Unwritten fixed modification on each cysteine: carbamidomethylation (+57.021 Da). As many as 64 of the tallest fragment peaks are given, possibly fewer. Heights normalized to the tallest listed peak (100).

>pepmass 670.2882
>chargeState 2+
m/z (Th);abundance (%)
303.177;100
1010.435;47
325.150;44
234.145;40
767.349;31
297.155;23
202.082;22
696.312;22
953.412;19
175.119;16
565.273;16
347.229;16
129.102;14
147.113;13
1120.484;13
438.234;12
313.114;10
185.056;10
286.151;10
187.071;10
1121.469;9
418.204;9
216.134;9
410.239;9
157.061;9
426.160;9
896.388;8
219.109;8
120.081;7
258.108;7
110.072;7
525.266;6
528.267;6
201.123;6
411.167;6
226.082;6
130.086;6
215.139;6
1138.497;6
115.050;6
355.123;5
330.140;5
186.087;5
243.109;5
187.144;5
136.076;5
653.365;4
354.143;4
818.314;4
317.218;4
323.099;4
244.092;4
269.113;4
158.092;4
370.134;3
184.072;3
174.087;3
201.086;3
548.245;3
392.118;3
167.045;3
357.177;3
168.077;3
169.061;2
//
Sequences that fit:
1. SNQGGEAMFDQR: confident
Modifications: none
Chemical formula: C53H82N18O21S
Bond coverage: 10 of 11
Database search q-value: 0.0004
Neutral mass: 1338.562 Da
Stretches of unproven order: S1-N2
Marked peaks:
y2: 303.177
y9: 1010.435
y6: 767.349
b2: 202.082
y5: 696.312
y8: 953.412
y1: 175.119
y4: 565.273
y10-H2O: 1120.484
b3-NH3: 313.114
b2-NH3: 185.056
y2-NH3: 286.151
int. GE: 187.071
y10-NH3: 1121.469
y3: 418.204
y7: 896.388
imm F: 120.081
int. GEA: 258.108
y10: 1138.497
int. GG: 115.050
b3: 330.140
int. QG: 186.087
int. NQ: 243.109
int. DQ: 244.092
y1-NH3: 158.092
b4-NH3: 370.134
b2-H2O: 184.072
a2: 174.087
int. EA: 201.086
y4-NH3: 548.245
int. GE-H2O: 169.061

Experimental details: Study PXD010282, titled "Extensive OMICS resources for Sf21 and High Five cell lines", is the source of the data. Species in the dataset: Spodoptera frugiperda and Trichoplusia ni. Conditions of this sample: strain: Sf21; material: cells; extract: tryptic peptides, high pH reversed-phase prefractionated; method: MaxQuant Andromeda peak list, HCD FTMS. Digested with trypsin. Charge deconvolution was applied to those fragments whose charge was readable.